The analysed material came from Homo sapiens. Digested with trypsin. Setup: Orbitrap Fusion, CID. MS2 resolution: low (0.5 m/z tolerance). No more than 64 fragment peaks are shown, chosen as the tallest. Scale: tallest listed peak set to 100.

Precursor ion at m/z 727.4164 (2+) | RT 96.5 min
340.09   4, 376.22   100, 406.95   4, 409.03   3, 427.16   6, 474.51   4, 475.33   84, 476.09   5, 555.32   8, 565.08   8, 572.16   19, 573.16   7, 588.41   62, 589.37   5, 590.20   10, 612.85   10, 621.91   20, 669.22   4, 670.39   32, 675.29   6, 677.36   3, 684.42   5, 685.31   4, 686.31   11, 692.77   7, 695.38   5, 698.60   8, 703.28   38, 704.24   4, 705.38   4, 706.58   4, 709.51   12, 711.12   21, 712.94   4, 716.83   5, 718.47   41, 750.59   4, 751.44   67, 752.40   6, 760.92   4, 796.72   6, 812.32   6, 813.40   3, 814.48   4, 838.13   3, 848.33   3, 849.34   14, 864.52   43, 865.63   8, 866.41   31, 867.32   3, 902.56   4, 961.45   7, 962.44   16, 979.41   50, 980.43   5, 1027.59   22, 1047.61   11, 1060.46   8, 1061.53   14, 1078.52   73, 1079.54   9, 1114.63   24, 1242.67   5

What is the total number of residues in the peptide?
Peptide length = 10 residues.

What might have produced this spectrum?
NPQSYLYLVK(+229.16)
Assignment confidence: near certain, 99%

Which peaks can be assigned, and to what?
340.09: b3
376.22: y1
427.16: b4
475.33: y2
572.16: b5-H2O
588.41: y3
589.37: y3 isotope
590.20: b5
612.85: y8-H2O++
621.91: y8++
670.39: y9++
675.29: a6
686.31: b6-NH3
703.28: b6
704.24: b6 isotope
718.47: p-H2O++
751.44: y4
752.40: y4 isotope
848.33: b7-H2O
849.34: b7-NH3
864.52: y5
865.63: y5 isotope
866.41: b7
867.32: b7 isotope
961.45: b8-H2O
962.44: b8-NH3
979.41: b8
980.43: b8 isotope
1027.59: y6
1060.46: b9-H2O
1061.53: b9-NH3
1078.52: b9
1079.54: b9 isotope
1114.63: y7
1242.67: y8

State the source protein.
Unconventional myosin-Ic (MYO1C, O00159), residues 260 to 269.

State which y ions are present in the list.
y1, y2, y3, y4, y5, y6, y7, y8 and y9.